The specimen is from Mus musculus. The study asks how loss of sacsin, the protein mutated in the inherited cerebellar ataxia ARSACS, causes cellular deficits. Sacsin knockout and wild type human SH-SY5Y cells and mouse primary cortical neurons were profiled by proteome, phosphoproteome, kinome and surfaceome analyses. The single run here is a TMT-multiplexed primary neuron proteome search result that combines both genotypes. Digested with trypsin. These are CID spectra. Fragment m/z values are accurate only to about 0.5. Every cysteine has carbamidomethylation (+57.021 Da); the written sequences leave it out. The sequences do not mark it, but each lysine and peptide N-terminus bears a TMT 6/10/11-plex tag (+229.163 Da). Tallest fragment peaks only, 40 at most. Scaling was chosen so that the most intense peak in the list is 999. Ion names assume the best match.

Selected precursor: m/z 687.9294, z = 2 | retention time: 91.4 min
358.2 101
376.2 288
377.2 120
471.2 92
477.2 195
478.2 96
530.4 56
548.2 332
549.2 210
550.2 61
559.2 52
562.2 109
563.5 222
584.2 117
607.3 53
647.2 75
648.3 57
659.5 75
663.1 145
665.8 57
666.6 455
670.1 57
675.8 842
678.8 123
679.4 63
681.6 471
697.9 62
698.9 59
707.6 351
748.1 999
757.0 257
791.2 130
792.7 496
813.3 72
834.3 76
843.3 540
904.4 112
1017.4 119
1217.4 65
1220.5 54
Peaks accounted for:
| m/z | ion |
|---|---|
| 376.2 | y1 +K |
| 562.2 | y2 +W |
| 791.2 | y4 +TQ |
| 904.4 | y5 +L |
| 1017.4 | y6 +L |
| 358.2 | b1 +Q |
| 471.2 | b2 +L |
| 584.2 | b3 +L |
| 813.3 | b5 +TQ |
| 678.8 | precursor-18(2+) |
Peptide: QLLTQWK, probability 90%
Mods: only the fixed ones; Formula: C59[13C]8H109N13[15N]2O15; Precursor mass error: +0.4 ppm; Share of listed intensity explained: 16%; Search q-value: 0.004; Residues whose order the peaks leave open: T4-Q5